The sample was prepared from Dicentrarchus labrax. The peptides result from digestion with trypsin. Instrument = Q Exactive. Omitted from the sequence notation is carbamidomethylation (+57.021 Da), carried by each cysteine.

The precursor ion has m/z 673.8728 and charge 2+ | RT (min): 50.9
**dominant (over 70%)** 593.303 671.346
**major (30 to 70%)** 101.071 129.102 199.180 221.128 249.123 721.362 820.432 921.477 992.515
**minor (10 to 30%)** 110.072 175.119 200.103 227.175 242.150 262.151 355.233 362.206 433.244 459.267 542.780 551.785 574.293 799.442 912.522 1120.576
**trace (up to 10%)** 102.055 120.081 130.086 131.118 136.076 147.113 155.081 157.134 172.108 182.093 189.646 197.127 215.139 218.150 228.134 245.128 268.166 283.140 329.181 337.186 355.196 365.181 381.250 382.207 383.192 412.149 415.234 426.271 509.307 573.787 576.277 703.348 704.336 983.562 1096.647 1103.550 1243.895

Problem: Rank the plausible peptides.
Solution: LLQATVQPAYSR
Match confidence: 99%

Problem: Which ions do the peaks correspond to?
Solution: immonium Q = 101.07, immonium Y = 136.08, internal-QA-CO = 172.11, y1 = 175.12, a2 = 199.18, internal-QA = 200.10, b2 = 227.18, internal-VQ = 228.13, internal-LQ = 242.15, y2 = 262.15, internal-TVQ = 329.18, b3 = 355.23, b4 = 426.27, b5-H2O = 509.31, y10-H2O++ = 551.79, y5-NH3 = 576.28, y5 = 593.30, y6-H2O = 703.35, y6-NH3 = 704.34, y6 = 721.36, y7 = 820.43, y8 = 921.48, y9 = 992.52, y10-NH3 = 1103.55, y10 = 1120.58

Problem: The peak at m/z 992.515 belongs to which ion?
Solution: Ion: y9. m/z: 992.515. Corresponds to the last 9 residues (ATVQPAYSR), charge 1+.

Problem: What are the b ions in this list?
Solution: b2, b3 and b4.

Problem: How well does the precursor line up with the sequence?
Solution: The theoretical m/z is 673.8750, which gives an error of -3.2 ppm.

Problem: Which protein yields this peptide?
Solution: beta-N-acetylhexosaminidase (A0A8C4DY28), residues 58 to 69 (not unique: other genes encoding it, 1).